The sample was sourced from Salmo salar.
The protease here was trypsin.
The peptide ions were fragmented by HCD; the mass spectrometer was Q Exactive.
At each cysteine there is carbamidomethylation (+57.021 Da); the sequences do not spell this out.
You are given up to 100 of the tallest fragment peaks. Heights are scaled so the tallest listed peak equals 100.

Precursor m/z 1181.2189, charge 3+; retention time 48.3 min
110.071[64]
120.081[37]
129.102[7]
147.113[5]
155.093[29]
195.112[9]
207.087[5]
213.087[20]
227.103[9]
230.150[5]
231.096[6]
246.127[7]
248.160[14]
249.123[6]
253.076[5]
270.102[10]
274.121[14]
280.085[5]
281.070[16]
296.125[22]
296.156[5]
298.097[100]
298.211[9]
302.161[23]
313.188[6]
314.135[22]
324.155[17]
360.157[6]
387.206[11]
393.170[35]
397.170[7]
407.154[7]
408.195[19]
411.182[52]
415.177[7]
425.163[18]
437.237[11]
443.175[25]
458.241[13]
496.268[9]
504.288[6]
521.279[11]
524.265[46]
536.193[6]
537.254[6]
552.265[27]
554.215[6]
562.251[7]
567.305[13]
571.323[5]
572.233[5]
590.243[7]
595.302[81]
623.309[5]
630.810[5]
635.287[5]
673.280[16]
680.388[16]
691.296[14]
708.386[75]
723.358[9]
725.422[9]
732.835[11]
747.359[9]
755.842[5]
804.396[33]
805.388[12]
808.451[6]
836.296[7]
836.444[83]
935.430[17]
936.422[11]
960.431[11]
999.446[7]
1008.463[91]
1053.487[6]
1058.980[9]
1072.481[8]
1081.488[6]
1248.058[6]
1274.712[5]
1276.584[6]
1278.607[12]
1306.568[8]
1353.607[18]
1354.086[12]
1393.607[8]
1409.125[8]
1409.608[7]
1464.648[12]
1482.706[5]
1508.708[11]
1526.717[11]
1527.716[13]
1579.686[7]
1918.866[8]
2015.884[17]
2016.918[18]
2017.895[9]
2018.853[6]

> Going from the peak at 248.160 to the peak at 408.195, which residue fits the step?
Gap of 160.035 observed, consistent with residue mass 160.031 for cysteine (C) with carbamidomethylation.

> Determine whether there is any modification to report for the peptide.
No reportable modification.

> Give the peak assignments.
| m/z | ion |
|---|---|
| 147.113 | y1+ +K |
| 248.160 | y2+ +T |
| 408.195 | y3+ +C |
| 521.279 | y4+ +L |
| 804.396 | y7+ +GPE |
| 935.430 | y8+ +M |
| 1072.481 | y9+ +H |
| 1393.607 | y12+ +SSF |
| 1464.648 | y13+ +A |
| 732.835 | y13++ |
| 1579.686 | y14+ +D |
| 1918.866 | y17+ +PEL |
| 1008.463 | y18++ +P |
| 1058.980 | y19++ +T |
| 1353.607 | y24++ |
| 298.097 | b2+ +HC |
| 411.182 | b3+ +I |
| 524.265 | b4+ +L |
| 595.302 | b5+ +A |
| 708.386 | b6+ +I |
| 836.444 | b7+ +Q |
| 1278.607 | b11+ |
| 1526.717 | b13+ +FT |
| 129.102 | y1-H2O+ |
| 230.150 | y2-H2O+ |
| 999.446 | y18-H2O++ |
| 1409.125 | y25-NH3++ |
| 280.085 | b2-H2O+ |
| 393.170 | b3-H2O+ |
| 458.241 | b8-H2O++ |
| 630.810 | b11-H2O++ |
| 1508.708 | b13-H2O+ |
| 270.102 | a2+ |
| 496.268 | a4+ |
| 567.305 | a5+ |
| 680.388 | a6+ |
| 808.451 | a7+ |
| 195.112 | internal-PP |
| 213.087 | internal-PD |
| 227.103 | internal-PE |
| 231.096 | internal-TE |
| 246.127 | internal-CI-CO |
| 249.123 | internal-FT |
| 274.121 | internal-CI |
| 296.125 | internal-PDT-H2O |
| 298.211 | internal-ILA |
| 313.188 | internal-AIQ |
| 314.135 | internal-PDT |
| 324.155 | internal-PPE |
| 387.206 | internal-CIL |
| 437.237 | internal-PPEL |
| 443.175 | internal-PDTE |
| 552.265 | internal-PPELD |
| 590.243 | internal-PDTEF |
| 691.296 | internal-PDTEFT |
| 110.071 | imm. H |
| 120.081 | imm. F |
| 1527.716 | b13+ iso1 |

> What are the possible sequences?
HCILAIQPDTEFTPPELDASSFHMGPELCTK
P(correct): 99%

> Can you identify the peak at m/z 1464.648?
m/z 1464.648 is identified as y13+, representing the last 13 residues (ASSFHMGPELCTK), charge 1+.

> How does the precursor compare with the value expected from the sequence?
The calculated m/z is 1181.2194, so the error is -0.4 ppm.

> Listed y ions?
y1, y2, y3, y4, y7, y8, y9, y12, y13, y14, y17, y18, y19 and y24.

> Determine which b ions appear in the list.
b2, b3, b4, b5, b6, b7, b11 and b13.